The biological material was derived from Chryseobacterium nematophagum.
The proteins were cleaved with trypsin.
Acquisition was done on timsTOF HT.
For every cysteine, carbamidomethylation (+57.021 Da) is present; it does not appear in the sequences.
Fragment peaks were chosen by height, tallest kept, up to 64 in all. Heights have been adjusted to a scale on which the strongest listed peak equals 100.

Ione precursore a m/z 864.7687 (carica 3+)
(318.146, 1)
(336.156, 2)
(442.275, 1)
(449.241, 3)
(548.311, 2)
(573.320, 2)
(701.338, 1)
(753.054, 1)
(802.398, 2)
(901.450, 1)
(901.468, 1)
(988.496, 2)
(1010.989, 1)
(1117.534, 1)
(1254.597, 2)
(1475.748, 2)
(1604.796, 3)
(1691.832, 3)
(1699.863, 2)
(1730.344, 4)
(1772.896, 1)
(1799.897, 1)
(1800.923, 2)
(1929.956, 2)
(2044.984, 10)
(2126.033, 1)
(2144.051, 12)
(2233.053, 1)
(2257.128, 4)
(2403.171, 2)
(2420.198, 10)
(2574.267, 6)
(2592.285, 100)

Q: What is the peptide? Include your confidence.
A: ATYLVDETGKIFHESVNDMPLGR
Certainty: 99%
Not ruled out: none

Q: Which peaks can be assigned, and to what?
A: 442.275 y4, 573.320 y5, 802.398 y7, 901.450 y8, 988.496 y9, 1117.534 y10, 1254.597 y11, 701.338 y12++, 1699.863 y15, 1800.923 y16, 1929.956 y17, 2044.984 y18, 2144.051 y19, 2257.128 y20, 753.054 y20+++, 2420.198 y21, 336.156 b3, 449.241 b4, 548.311 b5, 1475.748 b13, 1604.796 b14, 1691.832 b15, 2126.033 y19-H2O, 2403.171 y21-NH3, 318.146 b3-H2O, 1772.896 b16-H2O, 2592.285 parent